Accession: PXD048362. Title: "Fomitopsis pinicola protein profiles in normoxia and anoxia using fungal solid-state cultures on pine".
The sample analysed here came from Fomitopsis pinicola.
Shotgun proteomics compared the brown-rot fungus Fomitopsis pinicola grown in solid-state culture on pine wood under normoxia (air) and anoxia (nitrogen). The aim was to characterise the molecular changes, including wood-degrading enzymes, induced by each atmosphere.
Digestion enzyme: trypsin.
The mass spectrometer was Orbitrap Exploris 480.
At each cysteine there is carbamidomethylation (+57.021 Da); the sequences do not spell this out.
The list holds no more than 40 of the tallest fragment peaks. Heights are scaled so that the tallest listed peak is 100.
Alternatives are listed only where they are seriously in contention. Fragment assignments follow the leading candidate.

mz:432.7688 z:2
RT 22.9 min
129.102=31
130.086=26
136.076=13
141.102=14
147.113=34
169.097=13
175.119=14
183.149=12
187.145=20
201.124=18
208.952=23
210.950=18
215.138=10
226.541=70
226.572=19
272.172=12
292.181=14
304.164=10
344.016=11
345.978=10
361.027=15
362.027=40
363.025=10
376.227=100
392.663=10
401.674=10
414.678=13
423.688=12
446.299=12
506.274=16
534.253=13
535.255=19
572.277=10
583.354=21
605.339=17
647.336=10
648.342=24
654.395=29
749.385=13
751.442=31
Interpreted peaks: 376.227 (y(7)(2+)) | 147.113 (y(1)) | 751.442 (y(7)) | 129.102 (y(1)-H2O) | 654.395 (y(6)) | 130.086 (y(1)-NH3) | 583.354 (y(5)) | 605.339 (int PAHSLV) | 506.274 (b(5)) | 292.181 (y(5)(2+)) | 183.149 (a(2)) | 446.299 (y(4)) | 215.138 (y(4)-NH3(2+))
ID: LPAHSLVK
Match confidence: 0.99
Other candidates: none close
Formula: C40H69N11O10
Theoretical neutral mass: 863.5229 Da
Precursor mass error: +0.2 ppm
Intensity explained: 43%
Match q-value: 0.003
Observed mass: 863.523 Da
Stretches of unproven order: L6-V7